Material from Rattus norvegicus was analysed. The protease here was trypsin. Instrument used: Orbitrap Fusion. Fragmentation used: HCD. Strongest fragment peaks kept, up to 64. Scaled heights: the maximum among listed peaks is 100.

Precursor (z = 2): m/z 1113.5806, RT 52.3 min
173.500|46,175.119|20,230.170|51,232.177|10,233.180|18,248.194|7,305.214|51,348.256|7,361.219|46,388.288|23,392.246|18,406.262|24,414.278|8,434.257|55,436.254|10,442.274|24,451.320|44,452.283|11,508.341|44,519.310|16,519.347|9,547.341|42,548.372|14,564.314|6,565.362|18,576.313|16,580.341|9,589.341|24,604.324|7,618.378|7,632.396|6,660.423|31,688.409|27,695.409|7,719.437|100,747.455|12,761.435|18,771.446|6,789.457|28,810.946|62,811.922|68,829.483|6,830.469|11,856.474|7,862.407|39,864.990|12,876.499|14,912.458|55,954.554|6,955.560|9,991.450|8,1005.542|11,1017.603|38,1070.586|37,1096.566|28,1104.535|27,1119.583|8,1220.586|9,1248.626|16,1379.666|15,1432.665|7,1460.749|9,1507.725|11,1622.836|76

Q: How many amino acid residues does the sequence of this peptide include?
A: 14 residues.

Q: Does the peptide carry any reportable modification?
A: Yes, specifically a TMTpro tag on the N-terminus and a TMTpro tag on K14.

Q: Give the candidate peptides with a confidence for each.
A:
1. (+304.21)-EILSEENEMQPNGK(+304.21) [0.99]

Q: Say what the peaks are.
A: 305.214 [tag ion] | 406.262 [a(1)] | 434.257 [b(1)] | 451.320 [y(1)] | 508.341 [y(2)] | 519.347 [a(2)] | 547.341 [b(2)] | 660.423 [b(3)] | 719.437 [y(4)] | 747.455 [b(4)] | 830.469 [y(5)-NH3] | 876.499 [b(5)] | 1005.542 [b(6)] | 1119.583 [b(7)] | 1248.626 [b(8)] | 1379.666 [b(9)] | 1507.725 [b(10)]

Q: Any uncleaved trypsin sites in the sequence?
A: None.

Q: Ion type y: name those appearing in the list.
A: y1, y2 and y4.